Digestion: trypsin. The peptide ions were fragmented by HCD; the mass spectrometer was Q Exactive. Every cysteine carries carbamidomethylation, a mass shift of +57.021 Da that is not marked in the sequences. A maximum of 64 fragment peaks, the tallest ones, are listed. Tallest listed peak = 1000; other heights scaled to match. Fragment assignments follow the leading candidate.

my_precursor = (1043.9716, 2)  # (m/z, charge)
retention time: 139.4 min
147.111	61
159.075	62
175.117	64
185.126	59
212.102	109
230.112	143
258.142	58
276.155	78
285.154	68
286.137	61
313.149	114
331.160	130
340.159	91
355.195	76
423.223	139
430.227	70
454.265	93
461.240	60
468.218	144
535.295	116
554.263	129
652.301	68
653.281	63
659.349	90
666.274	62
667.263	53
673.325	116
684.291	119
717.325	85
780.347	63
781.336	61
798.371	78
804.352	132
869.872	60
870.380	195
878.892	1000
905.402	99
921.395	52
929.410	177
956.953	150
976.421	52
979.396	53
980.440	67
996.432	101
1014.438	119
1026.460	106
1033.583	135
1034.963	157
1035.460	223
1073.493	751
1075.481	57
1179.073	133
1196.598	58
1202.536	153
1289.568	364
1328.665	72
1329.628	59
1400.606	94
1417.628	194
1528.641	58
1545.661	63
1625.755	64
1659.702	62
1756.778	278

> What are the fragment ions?
147.111 (y1), 276.155 (y2), 423.223 (y3), 554.263 (y4), 717.325 (y5), 804.352 (y6), 905.402 (y7), 1073.493 (y9), 1202.536 (y10), 1289.568 (y11), 1417.628 (y12), 1756.778 (y15), 878.892 (y15^2+), 929.410 (y16^2+), 159.075 (b2), 230.112 (b3), 331.160 (b4), 798.371 (b8), 1014.438 (b10), 258.142 (y2-18), 1400.606 (y12-17), 1528.641 (y13-17), 870.380 (y15-17^2+), 212.102 (b3-18), 313.149 (b4-18), 652.301 (b7-18), 653.281 (b7-17), 781.336 (b8-17), 996.432 (b10-18), 1034.963 (prec-18^2+), 1035.460 (prec-17^2+), 340.159 (int. PNQ), 468.218 (int. PNQQ), 684.291 (int. PNQQSE)

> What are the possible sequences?
1) TGATPNQQSEPATSYMFEK 99%

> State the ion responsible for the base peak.
It is y15^2+ at m/z 878.892: the last 15 residues (PNQQSEPATSYMFEK), charge 2+.

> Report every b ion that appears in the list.
b2, b3, b4, b8 and b10.

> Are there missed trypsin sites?
Count: 0.

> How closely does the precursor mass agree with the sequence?
By calculation the m/z is 1043.9729, which means an error of -1.3 ppm.